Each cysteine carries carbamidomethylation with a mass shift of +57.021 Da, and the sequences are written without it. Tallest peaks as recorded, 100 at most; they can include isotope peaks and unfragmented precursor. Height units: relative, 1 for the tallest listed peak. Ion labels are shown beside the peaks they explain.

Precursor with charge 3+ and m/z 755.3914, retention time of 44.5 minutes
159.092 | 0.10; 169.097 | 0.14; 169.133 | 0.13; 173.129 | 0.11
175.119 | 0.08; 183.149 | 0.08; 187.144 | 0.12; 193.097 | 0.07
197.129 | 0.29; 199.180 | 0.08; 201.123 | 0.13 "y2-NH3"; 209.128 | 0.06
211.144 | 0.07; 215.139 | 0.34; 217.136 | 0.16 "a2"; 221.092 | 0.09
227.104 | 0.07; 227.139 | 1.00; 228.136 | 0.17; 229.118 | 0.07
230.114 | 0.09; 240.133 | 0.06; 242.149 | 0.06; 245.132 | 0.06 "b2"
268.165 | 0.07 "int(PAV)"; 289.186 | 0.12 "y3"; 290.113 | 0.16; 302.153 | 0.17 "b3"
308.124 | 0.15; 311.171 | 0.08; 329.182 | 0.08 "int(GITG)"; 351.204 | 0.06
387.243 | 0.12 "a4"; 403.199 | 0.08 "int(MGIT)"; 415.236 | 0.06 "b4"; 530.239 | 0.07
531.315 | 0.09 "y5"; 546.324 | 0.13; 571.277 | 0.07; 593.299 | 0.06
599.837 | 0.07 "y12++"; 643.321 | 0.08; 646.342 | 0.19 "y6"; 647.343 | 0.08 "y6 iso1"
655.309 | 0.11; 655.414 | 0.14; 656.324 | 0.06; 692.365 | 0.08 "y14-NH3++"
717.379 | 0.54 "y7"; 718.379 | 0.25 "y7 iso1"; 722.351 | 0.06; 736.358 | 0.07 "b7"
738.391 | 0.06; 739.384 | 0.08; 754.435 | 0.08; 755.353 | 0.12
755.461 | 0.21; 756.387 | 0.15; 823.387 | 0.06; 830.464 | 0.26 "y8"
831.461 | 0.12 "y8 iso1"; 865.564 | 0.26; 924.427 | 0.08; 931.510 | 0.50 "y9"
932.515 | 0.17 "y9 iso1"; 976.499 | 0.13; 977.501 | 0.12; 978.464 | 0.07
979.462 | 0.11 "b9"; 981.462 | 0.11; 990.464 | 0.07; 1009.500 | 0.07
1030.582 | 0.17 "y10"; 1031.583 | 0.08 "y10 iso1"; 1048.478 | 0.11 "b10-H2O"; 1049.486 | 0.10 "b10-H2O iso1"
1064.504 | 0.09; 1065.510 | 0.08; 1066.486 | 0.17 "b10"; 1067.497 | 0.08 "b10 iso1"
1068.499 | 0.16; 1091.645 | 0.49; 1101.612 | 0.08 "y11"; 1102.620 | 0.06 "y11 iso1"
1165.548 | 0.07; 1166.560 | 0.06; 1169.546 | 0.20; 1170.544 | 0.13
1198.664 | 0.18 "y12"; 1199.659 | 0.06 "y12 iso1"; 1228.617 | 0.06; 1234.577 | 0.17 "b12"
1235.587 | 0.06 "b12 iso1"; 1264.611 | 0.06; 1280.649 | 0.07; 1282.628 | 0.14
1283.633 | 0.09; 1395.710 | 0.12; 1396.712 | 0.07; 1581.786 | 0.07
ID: IMGITGYQDSPAVTLADLEAAK
Confidence in the match: 99%
Error: +5.2 ppm; Share of listed intensity explained: 38%; Cleavages seen: 14 of 21

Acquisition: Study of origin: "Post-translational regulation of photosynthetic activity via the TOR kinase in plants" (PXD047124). Origin (species): Nicotiana benthamiana. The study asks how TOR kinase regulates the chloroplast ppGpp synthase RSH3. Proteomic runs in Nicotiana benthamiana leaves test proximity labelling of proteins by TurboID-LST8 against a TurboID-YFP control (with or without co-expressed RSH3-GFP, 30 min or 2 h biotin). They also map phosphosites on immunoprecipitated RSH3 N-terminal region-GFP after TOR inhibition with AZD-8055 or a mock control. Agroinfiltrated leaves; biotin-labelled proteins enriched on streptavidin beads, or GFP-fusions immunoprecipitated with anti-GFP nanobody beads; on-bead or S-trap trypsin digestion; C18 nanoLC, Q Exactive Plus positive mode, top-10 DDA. Experimental condition: material: leaf; treatment: biotin labelling; extract: streptavidin enrichment of biotinylated proteins. The proteins underwent trypsin digestion. Tandem mass spectra were obtained by HCD.